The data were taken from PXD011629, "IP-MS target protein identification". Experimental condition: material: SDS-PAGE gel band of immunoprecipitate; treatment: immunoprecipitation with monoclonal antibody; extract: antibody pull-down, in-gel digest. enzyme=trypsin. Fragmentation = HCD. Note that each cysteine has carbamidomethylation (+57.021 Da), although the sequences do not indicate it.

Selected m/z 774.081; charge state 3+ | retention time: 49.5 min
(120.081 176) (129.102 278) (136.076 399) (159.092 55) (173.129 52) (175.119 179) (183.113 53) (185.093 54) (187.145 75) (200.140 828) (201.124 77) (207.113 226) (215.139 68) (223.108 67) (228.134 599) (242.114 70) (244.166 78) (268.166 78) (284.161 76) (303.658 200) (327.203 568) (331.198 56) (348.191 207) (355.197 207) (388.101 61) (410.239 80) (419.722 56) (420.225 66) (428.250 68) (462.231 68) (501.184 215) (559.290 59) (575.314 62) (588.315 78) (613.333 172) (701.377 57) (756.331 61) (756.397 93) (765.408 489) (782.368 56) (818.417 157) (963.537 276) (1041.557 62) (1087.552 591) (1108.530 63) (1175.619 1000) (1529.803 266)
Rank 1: NLVTISYPSGIPDGQLQAYRK
Confidence: 90%
Other contenders: none found
PTMs: none
Monoisotopic mass: 2319.2223 Da
Intensity explained: 65%
Backbone bonds with an ion: 6 of 20
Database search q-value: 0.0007
From protein: Ufm1-specific protease 2 (UFSP2, Q9NUQ7)
Protein positions: 208-228
Protein's organism: Homo sapiens
Residues whose order the peaks leave open: N1-L2, I5-Y7, P8-I11, P12-D13, G14-K21
Peak annotations: y(10) at 1175.619 | a(2) at 200.140 | b(2) at 228.134 | b(3) at 327.203 | y(14)^2 at 765.408 | immonium Y at 136.076 | y(1)-18 at 129.102 | y(8) at 963.537 | y(14) at 1529.803 | int. PSGI at 355.197 | y(14)-18^2 at 756.397 | b(4)-18 at 410.239 | int. GIP at 268.166 | y(10)^2 at 588.315 | int. VT at 201.124 | int. TI-28 at 187.145 | int. PSG at 242.114 | int. TI at 215.139 | b(4) at 428.250 | int. PS at 185.093 | int. VT-18 at 183.113 | int. VT-28 at 173.129